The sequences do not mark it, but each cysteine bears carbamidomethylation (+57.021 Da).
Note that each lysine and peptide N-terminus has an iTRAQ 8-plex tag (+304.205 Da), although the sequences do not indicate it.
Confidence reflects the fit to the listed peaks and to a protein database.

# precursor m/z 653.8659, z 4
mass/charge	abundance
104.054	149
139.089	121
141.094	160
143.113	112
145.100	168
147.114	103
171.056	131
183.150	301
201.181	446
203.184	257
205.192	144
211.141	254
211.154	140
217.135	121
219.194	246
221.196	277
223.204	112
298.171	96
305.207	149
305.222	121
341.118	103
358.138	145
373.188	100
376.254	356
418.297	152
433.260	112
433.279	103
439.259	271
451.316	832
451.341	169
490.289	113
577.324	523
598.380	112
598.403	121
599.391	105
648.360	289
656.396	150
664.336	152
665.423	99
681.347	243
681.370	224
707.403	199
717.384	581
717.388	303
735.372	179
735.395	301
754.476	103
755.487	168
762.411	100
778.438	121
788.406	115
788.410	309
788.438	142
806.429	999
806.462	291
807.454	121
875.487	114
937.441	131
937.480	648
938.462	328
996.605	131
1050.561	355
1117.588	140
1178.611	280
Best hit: AGGSASAMLQPLLDNQVGFK [99%]
PTMs: only the fixed ones
Theoretical neutral mass: 2611.4253 Da
Precursor error: +3.5 ppm
Backbone bonds with an ion: 13 of 19
Residues whose order the peaks leave open: P11-Q16, V17-G18
Peak assignments: [(104.054, "imm(M)"), (373.188, "MLQ internal"), (376.254, "b1"), (433.260, "y5-NH3(2+)"), (433.279, "b2"), (451.316, "y1"), (490.289, "b3"), (577.324, "b4"), (598.380, "y2"), (648.360, "b5"), (707.403, "a6"), (717.384, "b6-H2O"), (735.395, "b6"), (754.476, "y4"), (778.438, "a7"), (788.410, "b7-H2O"), (806.429, "b7"), (937.480, "b8"), (1050.561, "b9"), (1178.611, "b10")]

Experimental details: The sample derives from Mus musculus. Cell pellets after 24 h inhibitor or DMSO treatment; tryptic digestion, iTRAQ 8-plex labelling, peptide fractionation, LC-MS/MS on TripleTOF 5600, quantification with ProteinPilot. Sample details: material: cultured fibroblast cells; time: 24 h treatment; medium: DMEM with 10% fetal bovine serum; mixed in run: normal NIH-3T3 and Ras-transformed NIH-3T3 cells treated with vehicle (DMSO), geldanamycin, PU-H71 or pochoxime A. The protease used was trypsin. Instrument | TripleTOF 5600.